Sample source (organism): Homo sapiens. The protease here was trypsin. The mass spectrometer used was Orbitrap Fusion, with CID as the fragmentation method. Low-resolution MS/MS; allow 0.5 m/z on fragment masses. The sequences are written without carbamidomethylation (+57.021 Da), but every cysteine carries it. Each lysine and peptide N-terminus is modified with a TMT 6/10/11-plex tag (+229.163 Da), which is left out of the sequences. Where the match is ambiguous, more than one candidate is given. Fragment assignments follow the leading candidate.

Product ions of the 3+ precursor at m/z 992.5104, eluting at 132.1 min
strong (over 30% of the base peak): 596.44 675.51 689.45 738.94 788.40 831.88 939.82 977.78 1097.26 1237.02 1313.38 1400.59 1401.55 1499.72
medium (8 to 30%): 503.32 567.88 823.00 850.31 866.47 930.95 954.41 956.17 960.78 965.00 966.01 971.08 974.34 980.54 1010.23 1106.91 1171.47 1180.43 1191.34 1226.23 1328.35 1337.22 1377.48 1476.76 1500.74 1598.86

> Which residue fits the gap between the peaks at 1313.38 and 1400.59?
gap=87.21; residue=serine (S); residue mass=87.03

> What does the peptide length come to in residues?
Peptide length = 23 residues.

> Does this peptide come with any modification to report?
No, nothing to report.

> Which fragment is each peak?
850.31: y8; 1010.23: y9; 1097.26: y10; 1226.23: y11; 1313.38: y12; 1400.59: y13; 1499.72: y14; 1598.86: y15; 567.88: b6²⁺; 1191.34: b7; 596.44: b7²⁺; 1377.48: b8; 689.45: b8²⁺; 1476.76: b9; 738.94: b9²⁺; 788.40: b10²⁺; 831.88: b11²⁺; 939.82: b13²⁺; 1106.91: b16²⁺; 1180.43: b17²⁺; 1237.02: b18²⁺; 1337.22: b20²⁺; 823.00: b11-H2O²⁺; 866.47: b12-H2O²⁺; 930.95: b13-H2O²⁺; 974.34: b14-H2O²⁺; 1171.47: b17-H2O²⁺; 503.32: y5 or b5²⁺; 1401.55: y13 iso1; 1500.74: y14 iso1

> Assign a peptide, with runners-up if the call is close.
KTSETEGWVVSSESCSFLSIGAR
ID confidence: confident
Competing matches: -

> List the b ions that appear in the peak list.
b6, b7, b8, b9, b10, b11, b13, b16, b17, b18 and b20.

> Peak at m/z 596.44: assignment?
The ion observed at m/z 596.44 is b7²⁺. It represents the first 7 residues (KTSETEG), charge 2+.

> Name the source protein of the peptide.
Amidophosphoribosyltransferase (PPAT, Q06203), residues 223 to 245.

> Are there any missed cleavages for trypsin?
1 skipped, after K1.